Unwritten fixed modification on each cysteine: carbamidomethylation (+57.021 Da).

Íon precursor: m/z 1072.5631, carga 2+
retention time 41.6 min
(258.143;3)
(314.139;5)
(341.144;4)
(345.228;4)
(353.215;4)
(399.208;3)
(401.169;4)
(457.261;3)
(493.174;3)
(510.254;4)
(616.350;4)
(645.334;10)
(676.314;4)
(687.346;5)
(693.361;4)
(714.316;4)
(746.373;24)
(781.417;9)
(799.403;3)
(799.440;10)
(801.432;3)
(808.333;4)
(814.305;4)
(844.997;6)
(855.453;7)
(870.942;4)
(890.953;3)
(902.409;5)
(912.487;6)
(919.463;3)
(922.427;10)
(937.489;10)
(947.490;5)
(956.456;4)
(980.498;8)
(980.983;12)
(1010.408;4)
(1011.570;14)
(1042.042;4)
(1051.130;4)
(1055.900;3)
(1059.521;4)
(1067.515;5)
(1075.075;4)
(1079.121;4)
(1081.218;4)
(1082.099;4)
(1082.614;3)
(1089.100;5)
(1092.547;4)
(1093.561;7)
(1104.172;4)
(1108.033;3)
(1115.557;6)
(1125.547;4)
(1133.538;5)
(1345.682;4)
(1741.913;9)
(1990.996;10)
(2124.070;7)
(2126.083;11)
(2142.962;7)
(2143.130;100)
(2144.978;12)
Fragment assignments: none
Likeliest peptide: unknown
Measured neutral mass: 2143.112 Da

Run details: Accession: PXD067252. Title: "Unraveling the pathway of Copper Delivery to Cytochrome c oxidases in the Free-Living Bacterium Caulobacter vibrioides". The sample is from Caulobacter vibrioides NA1000. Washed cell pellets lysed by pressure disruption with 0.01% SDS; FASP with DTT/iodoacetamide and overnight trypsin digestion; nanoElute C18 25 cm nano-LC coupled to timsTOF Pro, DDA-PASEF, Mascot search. The digesting enzyme was trypsin. Instrument for these spectra: timsTOF Pro.